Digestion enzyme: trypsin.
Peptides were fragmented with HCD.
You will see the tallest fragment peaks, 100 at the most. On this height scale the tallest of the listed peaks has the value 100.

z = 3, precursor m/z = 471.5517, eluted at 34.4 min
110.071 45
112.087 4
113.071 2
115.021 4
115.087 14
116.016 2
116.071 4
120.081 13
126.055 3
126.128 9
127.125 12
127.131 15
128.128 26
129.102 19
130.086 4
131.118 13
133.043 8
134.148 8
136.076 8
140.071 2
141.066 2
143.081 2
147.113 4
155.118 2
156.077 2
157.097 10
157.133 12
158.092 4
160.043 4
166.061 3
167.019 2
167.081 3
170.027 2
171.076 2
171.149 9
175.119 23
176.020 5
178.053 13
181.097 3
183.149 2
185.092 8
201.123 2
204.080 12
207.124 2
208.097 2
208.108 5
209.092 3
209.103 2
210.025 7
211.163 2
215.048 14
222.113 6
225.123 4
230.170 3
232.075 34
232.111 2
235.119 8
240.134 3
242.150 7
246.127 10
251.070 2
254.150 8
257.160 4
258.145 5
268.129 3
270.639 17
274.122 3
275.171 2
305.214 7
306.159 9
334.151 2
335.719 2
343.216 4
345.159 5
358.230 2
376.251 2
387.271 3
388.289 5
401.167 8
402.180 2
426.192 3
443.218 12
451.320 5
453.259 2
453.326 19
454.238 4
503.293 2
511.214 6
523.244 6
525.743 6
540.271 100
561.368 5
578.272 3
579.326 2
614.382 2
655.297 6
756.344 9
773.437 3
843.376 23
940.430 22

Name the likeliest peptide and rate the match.
AC[Carbamidomethyl]LQPSTDPHMR
Reliability: 0.99

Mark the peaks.
immonium H at 110.071 | immonium R-NH3 at 112.087 | immonium C(cam) at 133.043 | internal PS-CO at 157.097 | y1-NH3 at 158.092 | internal PS-H2O at 167.081 | y1 at 175.119 | internal PS at 185.092 | a2 at 204.080 | internal PH-CO at 207.124 | y3(2+) at 222.113 | b2 at 232.075 | internal PH at 235.119 | internal LQ at 242.150 | internal C[Carbamidomethyl]L-CO at 246.127 | y4(2+) at 270.639 | internal C[Carbamidomethyl]L at 274.122 | y2 at 306.159 | b3 at 345.159 | internal PSTD at 401.167 | internal C[Carbamidomethyl]LQ at 402.180 | y3-NH3 at 426.192 | y3 at 443.218 | y4-NH3 at 523.244 | y9-H2O(2+) at 525.743 | y4 at 540.271 | y5 at 655.297 | y6 at 756.344 | y7 at 843.376 | y8 at 940.430